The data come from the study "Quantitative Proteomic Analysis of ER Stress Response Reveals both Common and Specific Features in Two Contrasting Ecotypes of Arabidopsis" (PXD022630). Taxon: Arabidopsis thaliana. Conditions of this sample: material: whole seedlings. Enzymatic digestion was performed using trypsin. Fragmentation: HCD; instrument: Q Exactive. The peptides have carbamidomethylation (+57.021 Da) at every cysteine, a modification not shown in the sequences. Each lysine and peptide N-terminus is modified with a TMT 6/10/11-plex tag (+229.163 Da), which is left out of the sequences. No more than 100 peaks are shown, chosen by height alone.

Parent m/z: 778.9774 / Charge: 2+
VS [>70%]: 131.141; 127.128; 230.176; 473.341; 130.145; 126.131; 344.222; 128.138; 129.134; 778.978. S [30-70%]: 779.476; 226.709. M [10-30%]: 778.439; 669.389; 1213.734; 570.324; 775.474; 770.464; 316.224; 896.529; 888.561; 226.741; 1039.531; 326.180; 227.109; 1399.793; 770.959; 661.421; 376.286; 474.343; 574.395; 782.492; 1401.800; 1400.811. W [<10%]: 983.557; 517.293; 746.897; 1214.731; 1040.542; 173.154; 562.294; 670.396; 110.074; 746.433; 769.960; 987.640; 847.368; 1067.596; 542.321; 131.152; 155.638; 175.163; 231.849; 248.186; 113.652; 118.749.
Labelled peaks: y1 (376.286) | y2 (473.341) | y3 (574.395) | y4 (661.421) | y5 (775.474) | y6 (888.561) | y7 (987.640) | y9 (1213.734) | b1 (344.222) | b3 (570.324) | b4 (669.389) | b5 (782.492) | b6 (896.529) | b7 (983.557) | b8-NH3 (1067.596) | a1 (316.224) | a3 (542.321) | parent-NH3^2 (770.464) | parent^2 (778.978) | internal PE (227.109) | internal PEV (326.180) | intact tag (230.176) | reporter (126.131) | reporter (127.128) | reporter (128.138) | reporter (129.134) | reporter (130.145) | reporter (131.141) | reporter (131.152) | y2 isotope (474.343) | b4 isotope (670.396) | parent-NH3^2 isotope (770.959) | parent^2 isotope (779.476) | y9 isotope (1214.731)
Proposed peptide: NPEVLNSTPK [fairly confident]
PTMs: only the fixed ones | Monoisotopic mass: 1555.8976 Da | Mass error: +27.4 ppm | Matched intensity: 84% | Bond coverage: 8 of 9 | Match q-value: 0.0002 | Neutral mass: 1555.940 Da | Order not fixed by the main ion series: P2-E3